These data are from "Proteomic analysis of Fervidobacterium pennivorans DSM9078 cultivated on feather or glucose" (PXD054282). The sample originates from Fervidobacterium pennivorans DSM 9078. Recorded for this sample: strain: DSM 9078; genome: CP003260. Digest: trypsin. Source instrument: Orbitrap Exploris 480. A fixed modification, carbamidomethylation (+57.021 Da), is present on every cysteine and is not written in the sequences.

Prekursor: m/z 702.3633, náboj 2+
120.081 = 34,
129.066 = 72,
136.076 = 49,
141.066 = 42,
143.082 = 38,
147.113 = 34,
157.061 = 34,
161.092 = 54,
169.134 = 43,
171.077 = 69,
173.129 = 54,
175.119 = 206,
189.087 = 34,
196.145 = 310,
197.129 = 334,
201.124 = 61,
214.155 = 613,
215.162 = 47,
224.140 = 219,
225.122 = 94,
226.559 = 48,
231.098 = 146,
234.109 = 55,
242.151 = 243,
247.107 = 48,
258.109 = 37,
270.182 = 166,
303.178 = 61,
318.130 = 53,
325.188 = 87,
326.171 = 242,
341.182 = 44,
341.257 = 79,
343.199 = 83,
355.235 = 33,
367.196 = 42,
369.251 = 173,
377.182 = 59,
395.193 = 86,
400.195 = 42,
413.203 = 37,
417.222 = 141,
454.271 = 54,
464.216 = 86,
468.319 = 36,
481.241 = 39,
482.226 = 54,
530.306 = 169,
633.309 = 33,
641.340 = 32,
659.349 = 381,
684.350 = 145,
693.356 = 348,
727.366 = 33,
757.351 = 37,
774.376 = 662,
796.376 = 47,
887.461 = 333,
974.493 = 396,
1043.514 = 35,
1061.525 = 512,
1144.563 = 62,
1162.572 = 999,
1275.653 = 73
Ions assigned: int. TS-CO = 161.09; int. TS-H2O = 171.08; int. SI-CO = 173.13; y1 = 175.12; int. TS = 189.09; int. SI = 201.12; a2 = 214.16; b2-H2O = 224.14; b2-NH3 = 225.12; b2 = 242.15; y2 = 303.18; b3-H2O = 325.19; b3-NH3 = 326.17; b3 = 343.20; y3-NH3 = 400.20; b4-NH3 = 413.20; y3 = 417.22; y4 = 530.31; y5-H2O = 641.34; y5 = 659.35; prec-H2O(2+) = 693.36; b7-H2O = 727.37; y6-NH3 = 757.35; y6 = 774.38; y7 = 887.46; y8 = 974.49; y9-H2O = 1043.51; y9 = 1061.53; y10-H2O = 1144.56; y10 = 1162.57; y11 = 1275.65
Candidate: QLTSSIDELNQR [90%]
Modified residues: none | Elemental formula: C57H98N18O23 | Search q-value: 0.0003 | Taxon: Fervidobacterium pennivorans | Stretches of unproven order: none